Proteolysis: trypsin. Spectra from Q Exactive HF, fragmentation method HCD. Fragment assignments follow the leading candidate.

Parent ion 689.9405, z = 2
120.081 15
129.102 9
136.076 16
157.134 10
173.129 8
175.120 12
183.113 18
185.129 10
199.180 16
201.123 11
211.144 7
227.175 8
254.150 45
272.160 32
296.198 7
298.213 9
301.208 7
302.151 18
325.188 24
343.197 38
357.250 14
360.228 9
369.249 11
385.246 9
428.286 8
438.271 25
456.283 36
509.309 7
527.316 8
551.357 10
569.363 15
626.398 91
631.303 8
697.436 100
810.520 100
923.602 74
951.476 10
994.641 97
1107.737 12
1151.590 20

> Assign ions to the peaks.
int. AI-CO 157.134, a2 173.129, y1 175.120, b2-H2O 183.113, int. AI 185.129, int. LL-CO 199.180, b2 201.123, int. LL 227.175, b3-H2O 254.150, b3 272.160, int. IAL 298.213, int. SAIA 343.197, a4 357.250, int. AIAL 369.249, b4 385.246, a5 428.286, b5-H2O 438.271, b5 456.283, b6-H2O 551.357, b6 569.363, y6 626.398, y7 697.436, y8 810.520, y9 923.602, y10 994.641, y11 1107.737

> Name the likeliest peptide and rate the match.
ISAIALLAPAAVLR, confident, 99%

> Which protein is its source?
Hydrolase of alpha-beta family (PBR_0987, D8DXD9), residues 131 to 144.

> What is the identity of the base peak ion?
m/z 697.436 is identified as y7, representing the last 7 residues (APAAVLR), charge 1+.